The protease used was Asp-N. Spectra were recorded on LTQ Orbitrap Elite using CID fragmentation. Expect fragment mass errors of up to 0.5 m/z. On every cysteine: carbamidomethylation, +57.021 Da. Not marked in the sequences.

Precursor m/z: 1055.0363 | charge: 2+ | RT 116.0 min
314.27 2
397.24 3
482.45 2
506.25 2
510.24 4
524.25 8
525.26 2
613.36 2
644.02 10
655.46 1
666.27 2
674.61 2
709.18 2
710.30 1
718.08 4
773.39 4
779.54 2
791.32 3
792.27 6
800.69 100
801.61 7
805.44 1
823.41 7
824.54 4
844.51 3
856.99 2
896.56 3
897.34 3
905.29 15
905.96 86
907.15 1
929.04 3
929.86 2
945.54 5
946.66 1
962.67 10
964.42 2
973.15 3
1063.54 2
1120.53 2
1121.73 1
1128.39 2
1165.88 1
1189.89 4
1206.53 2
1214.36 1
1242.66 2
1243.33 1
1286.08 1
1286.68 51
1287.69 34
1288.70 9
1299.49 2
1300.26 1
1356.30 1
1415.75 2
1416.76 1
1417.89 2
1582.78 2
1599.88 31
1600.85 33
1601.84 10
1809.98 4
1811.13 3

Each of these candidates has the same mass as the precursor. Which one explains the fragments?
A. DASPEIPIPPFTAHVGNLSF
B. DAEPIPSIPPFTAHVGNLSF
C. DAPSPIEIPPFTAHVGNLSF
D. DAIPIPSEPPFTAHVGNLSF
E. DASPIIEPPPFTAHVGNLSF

Candidate D. Counting the matched b and y ions gives 11 for A, 11 for B, 9 for C, 16 for D and 8 for E.

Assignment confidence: 0.99
Peak assignments:
397.24,b4
482.45,a5
510.24,b5
644.02,y12^2+
773.39,y7
800.69,y15^2+
805.44,b8-H2O
823.41,b8
824.54,b8 isotope
844.51,y8
896.56,y17-H2O^2+
905.96,y17^2+
929.04,b18^2+
945.54,y9
946.66,y9 isotope
1286.68,y12
1287.69,y12 isotope
1582.78,y15-NH3
1599.88,y15
1600.85,y15 isotope
1809.98,y17
1811.13,y17 isotope